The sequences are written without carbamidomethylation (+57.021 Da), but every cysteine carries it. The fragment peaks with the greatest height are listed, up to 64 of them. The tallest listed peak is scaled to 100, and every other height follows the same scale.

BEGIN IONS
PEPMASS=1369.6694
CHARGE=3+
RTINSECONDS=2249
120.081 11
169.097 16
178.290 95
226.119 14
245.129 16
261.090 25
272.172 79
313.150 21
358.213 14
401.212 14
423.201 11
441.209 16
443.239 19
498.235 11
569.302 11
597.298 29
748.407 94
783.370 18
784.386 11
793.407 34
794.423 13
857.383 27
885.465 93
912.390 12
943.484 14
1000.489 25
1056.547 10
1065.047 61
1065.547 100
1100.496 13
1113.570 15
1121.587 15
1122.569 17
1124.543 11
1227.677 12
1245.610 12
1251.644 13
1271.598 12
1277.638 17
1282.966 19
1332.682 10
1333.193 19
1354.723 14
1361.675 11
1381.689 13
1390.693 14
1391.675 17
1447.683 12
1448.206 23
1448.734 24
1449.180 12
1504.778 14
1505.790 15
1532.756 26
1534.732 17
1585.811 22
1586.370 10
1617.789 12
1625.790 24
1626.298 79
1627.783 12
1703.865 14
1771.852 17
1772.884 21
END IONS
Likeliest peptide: MEPAGSQGVWGLDDFQFLPFIWGSSQLIDHPHLEPR, probability 90%
Formula: C190H272N48O53S
Calculated monoisotopic mass: 4105.9785 Da
Bonds covered: 17 of 35
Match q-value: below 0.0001
Taxon: Mus musculus
Precursor neutral mass: 4105.986 Da
Residues the ladder does not order: M1-E2, P3-Q7, G8-V9, L12-D14, F15-F17, P19-I21, G23-S25, Q26-L27, P31-L33, P35-R36
Matched peaks: 272.172 y2, 401.212 y3, 748.407 y6, 885.465 y7, 443.239 y7++, 1000.489 y8, 1113.570 y9, 1354.723 y11, 1585.811 y14, 793.407 y14++, 1771.852 y15, 1065.047 y18++, 1121.587 y19++, 1332.682 y22++, 1532.756 y26++, 1625.790 y27++, 1703.865 y29++, 1282.966 y34+++, 261.090 b2, 857.383 b9, 1100.496 b11, 1056.547 y18-NH3++, 1381.689 y23-NH3++, 169.097 int PA, 226.119 int PAG, 245.129 int PF, 313.150 int PAGS, 358.213 int FLP, 423.201 int FQF, 441.209 int PAGSQ, 120.081 imm F, 1065.547 y18++ iso1, 1333.193 y22++ iso1, 1626.298 y27++ iso1

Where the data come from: Sample species: Mus musculus. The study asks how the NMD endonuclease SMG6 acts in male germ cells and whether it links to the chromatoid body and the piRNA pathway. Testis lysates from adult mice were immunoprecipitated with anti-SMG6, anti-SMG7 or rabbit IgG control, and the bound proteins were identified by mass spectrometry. Sample conditions: material: chromatoid body from testis; genotype: Smg6 germ-cell conditional knockout (Ngn3-Cre); extract: DDX4 immunoprecipitation (chromatoid body isolation). Peptides were produced with trypsin as the protease. Instrument = LTQ Orbitrap Elite; fragmentation = HCD.